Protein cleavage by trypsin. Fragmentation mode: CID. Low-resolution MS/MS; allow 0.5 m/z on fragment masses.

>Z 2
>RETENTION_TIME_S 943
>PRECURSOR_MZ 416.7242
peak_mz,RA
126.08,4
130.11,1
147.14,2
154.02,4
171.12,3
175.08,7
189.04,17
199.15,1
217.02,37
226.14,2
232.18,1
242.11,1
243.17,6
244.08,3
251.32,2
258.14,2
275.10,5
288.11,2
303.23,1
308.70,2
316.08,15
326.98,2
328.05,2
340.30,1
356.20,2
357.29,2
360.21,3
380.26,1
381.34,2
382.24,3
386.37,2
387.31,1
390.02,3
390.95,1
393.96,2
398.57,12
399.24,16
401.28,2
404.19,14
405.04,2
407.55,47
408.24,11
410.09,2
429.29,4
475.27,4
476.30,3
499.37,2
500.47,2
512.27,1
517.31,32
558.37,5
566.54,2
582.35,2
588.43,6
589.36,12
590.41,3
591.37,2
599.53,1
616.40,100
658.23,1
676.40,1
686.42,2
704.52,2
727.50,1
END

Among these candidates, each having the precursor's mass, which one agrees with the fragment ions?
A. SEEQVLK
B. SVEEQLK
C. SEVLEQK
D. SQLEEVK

Option C, SEVLEQK. Looking at matched b and y ions, we get 6 for A, 4 for B, 11 for C and 3 for D.

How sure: secure
Interpreted peaks: {"616.40": "y5", "407.55": "prec-H2O^2", "217.02": "b2", "517.31": "y4", "189.04": "a2", "316.08": "b3", "404.19": "y3", "275.10": "y2", "558.37": "b5", "429.29": "b4", "258.14": "y2-NH3", "405.04": "y3 13C"}